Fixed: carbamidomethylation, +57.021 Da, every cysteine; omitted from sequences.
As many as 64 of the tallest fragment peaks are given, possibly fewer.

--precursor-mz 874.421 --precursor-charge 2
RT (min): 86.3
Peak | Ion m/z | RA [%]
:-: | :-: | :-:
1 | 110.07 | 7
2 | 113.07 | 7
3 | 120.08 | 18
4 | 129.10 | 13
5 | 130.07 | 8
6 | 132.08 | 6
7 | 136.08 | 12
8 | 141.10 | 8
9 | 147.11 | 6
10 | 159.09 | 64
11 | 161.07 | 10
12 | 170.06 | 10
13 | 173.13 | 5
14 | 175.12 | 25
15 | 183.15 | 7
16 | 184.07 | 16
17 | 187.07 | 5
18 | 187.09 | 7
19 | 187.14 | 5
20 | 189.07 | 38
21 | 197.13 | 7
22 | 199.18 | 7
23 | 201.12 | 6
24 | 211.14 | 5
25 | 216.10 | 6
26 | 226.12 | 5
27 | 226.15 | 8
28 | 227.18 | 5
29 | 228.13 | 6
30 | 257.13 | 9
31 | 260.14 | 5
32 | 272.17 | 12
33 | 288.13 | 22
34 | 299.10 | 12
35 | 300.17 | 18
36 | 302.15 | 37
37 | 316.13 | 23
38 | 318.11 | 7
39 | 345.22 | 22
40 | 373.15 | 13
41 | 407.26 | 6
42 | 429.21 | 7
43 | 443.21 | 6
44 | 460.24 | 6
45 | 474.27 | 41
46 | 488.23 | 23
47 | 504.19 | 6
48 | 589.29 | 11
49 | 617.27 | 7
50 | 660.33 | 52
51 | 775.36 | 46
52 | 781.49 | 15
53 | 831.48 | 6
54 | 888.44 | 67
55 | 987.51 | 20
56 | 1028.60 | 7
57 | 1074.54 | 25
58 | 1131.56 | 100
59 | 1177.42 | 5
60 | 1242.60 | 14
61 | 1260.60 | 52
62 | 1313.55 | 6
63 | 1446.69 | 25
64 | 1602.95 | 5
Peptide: GMIWEGSVLDADEGIR
Certainty: confident
PTMs: none
Calculated monoisotopic mass: 1746.8247 Da
Matched intensity: 73%
Cleavages seen: 13 of 15
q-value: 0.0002
Order not shown by the fragments: G1-M2, G14-I15
Labelled peaks: y11 = 1131.56, y8 = 888.44, Imm-W = 159.09, y12 = 1260.60, y6 = 660.33, y7 = 775.36, y4 = 474.27, b2 = 189.07, b3 = 302.15, y10 = 1074.54, y1 = 175.12, y13 = 1446.69, b4 = 488.23, internal WE = 316.13, y3 = 345.22, internal WE-CO = 288.13, y9 = 987.51, internal IW = 300.17, y12-H2O = 1242.60, internal WEG = 373.15, internal IW-CO = 272.17, y5 = 589.29, a2 = 161.07, internal IWE = 429.21, b5 = 617.27, a4 = 460.24, internal EG = 187.07

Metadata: Taxonomy: Phaffia rhodozyma. The sample: strain: CBS 6938; genotype: wild type; material: cells; time: 12 h culture; extract: K-ε-GG ubiquitin remnant peptide enrichment. For digestion, trypsin was used. Mass spectrometer: Q Exactive HF-X. Fragmentation method: HCD.